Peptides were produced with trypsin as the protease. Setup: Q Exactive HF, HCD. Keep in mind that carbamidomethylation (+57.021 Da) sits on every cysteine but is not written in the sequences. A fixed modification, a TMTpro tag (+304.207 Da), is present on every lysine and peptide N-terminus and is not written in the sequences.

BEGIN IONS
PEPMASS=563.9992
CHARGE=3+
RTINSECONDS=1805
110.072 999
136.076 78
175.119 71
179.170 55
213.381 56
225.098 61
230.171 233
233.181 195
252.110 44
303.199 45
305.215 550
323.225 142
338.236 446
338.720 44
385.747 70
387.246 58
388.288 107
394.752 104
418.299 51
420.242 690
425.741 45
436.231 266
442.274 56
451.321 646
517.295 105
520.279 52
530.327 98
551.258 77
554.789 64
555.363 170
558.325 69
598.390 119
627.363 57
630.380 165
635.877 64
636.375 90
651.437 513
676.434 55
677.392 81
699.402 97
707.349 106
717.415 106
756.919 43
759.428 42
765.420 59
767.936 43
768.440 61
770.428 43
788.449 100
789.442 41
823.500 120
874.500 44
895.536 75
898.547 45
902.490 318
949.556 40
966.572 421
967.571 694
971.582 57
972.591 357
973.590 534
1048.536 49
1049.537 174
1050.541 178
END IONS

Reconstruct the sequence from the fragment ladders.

With a charge of 3+, the precursor at m/z 563.9992 amounts to 1688.976 Da as a neutral molecule.

Series: b; read from: N-terminus; start: a proton (1.007):
b1 420.242: +419.235 = D with the terminal +304.21
b2 517.295: +97.053 = P
b3 630.380: +113.085 = L/I
b4 717.415: +87.035 = S
b5 788.449: +71.034 = A
b6 902.490: +114.041 = N
From the last b ion up to MH+ less water: 769.48 = a gap, left open

These singly charged ions give only part of the sequence: DPLSAN<gap 769.48>. L = Leu or Ile.

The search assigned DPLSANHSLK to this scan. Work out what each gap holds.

769.48 = HSLK(+304.21) (calculated 769.477)
The whole peptide comes to 1688.971 Da, against 1688.976 measured.

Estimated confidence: almost certain, 99%
Explained peaks: 110.072 = imm(H) | 225.098 = internal-HS | 252.110 = internal-NH | 305.215 = intact tag | 385.747 = y4-H2O++ | 394.752 = y4++ | 420.242 = b1 | 451.321 = y1 | 517.295 = b2 | 520.279 = b7++ | 554.789 = b8-H2O++ | 558.325 = precursor-NH3+++ | 627.363 = y9-NH3++ | 630.380 = b3 | 635.877 = y9++ | 636.375 = y9++ iso1 | 651.437 = y3 | 699.402 = b4-H2O | 717.415 = b4 | 788.449 = b5 | 874.500 = a6 | 902.490 = b6